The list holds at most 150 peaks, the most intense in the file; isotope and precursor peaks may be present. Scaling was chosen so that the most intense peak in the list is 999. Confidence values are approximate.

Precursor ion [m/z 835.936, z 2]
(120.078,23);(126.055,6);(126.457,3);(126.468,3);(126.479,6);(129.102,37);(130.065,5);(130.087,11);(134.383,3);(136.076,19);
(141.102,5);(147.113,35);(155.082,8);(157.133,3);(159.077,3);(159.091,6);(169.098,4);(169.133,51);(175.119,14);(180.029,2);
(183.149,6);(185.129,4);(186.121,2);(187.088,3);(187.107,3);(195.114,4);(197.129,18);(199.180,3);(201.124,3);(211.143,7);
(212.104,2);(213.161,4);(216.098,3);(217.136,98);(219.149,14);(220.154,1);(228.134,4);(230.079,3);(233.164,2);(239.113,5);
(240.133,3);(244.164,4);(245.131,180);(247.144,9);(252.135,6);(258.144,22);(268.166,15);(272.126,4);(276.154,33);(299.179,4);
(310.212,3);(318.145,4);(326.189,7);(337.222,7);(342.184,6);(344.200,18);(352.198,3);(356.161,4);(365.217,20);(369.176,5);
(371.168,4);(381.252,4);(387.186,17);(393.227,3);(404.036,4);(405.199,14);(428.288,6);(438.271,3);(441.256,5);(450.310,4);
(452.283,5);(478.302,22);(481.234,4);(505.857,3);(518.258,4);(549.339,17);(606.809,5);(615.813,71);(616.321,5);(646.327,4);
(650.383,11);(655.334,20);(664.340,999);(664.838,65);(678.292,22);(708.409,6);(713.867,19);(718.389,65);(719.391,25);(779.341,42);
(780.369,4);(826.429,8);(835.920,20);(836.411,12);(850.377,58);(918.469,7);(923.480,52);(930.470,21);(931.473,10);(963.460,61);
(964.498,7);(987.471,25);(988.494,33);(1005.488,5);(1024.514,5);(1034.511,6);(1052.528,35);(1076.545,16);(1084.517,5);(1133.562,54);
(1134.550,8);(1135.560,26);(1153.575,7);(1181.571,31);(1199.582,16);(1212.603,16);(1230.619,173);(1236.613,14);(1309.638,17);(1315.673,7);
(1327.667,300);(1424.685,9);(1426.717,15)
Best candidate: LMVPPGLLATGTDEEK
Probability correct: 99%
Next best: none
Formula: C73H123N17O25S
Calculated mass: 1669.8597 Da
Bonds covered: 12 of 15
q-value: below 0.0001
From protein: Curved DNA-binding protein (SMACR_01860, A0A8S8ZYR5)
Order taken from the database: L1-M2, G11-D13
Annotation: 129.102: y1-H2O | 130.087: y1-NH3 | 147.113: y1 | 155.082: internal PG | 157.133: internal LA-CO | 159.077: internal TG | 169.133: internal VP-CO | 185.129: internal LA | 195.114: internal PP | 197.129: internal VP | 217.136: a2 | 245.131: b2 | 252.135: internal PPG | 258.144: y2-H2O | 268.166: internal PGL | 276.154: y2 | 326.189: b3-H2O | 344.200: b3 | 365.217: internal PPGL | 387.186: y3-H2O | 405.199: y3 | 441.256: b4 | 452.283: internal PGLLA | 478.302: internal PPGLL | 549.339: internal PPGLLA | 606.809: y12-H2O++ | 615.813: y12++ | 655.334: y13-H2O++ | 664.340: y13++ | 664.838: y13++ iso1 | 678.292: y6 | 708.409: b7 | 713.867: y14++ | 779.341: y7 | 850.377: y8 | 963.460: y9 | 1076.545: y10 | 1133.562: y11 | 1212.603: y12-H2O | 1230.619: y12 | 1327.667: y13
Probable second peptide in the scan: VFSTTFGPDPEVAFR, 2+, precursor 835.41. Ions: 175.119: y1 | 247.144: b2 | 393.227: y3 | 718.389: y6 | 930.470: y8 | 1134.550: y10

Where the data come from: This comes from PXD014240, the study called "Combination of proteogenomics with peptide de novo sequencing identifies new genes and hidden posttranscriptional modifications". Material from Sordaria macrospora was analysed. Experimental condition: strain: R19027 (wild type); genotype: wild type; genome: PRJNA391581; material: mycelium; time: 7 days; medium: BMM liquid medium; method: trypsin digestion, pH 8. The protein sample was treated with trypsin for digestion.